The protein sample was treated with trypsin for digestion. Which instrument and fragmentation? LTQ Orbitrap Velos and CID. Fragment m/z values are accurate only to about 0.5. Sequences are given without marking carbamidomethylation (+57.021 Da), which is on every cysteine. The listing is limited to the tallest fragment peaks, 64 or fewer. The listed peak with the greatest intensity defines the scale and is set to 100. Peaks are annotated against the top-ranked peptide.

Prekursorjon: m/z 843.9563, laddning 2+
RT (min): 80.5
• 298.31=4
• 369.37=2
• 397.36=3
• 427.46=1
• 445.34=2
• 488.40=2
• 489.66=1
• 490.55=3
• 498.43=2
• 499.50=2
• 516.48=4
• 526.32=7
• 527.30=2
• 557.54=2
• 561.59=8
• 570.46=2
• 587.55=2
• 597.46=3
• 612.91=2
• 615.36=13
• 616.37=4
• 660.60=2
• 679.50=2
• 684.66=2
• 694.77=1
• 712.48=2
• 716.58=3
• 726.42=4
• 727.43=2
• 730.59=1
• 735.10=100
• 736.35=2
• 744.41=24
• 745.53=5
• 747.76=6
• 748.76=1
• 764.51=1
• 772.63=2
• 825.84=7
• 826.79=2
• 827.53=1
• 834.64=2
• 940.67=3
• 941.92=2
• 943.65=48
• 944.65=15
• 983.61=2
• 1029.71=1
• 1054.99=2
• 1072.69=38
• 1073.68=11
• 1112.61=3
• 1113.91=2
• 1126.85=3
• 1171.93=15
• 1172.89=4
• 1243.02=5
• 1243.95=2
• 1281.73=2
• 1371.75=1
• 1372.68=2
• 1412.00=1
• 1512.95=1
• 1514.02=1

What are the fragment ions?
  735.10 y14(2+)
  943.65 y9
  1072.69 y10
  744.41 b7
  1171.93 y11
  944.65 y9+i
  615.36 b6
  1073.68 y10+i
  561.59 y5
  747.76 y7
  745.53 b7+i
  1243.02 y12
  298.31 b3-18
  516.48 b5
  1172.89 y11+i
  616.37 b6+i
  597.46 b6-18
  1126.85 b11
  940.67 b9
  716.58 a7
  490.55 y4
  498.43 b5-18
  1243.95 y12+i
  748.76 y7+i

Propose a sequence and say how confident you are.
1. AFPEAVEPVSVATLTR - almost certain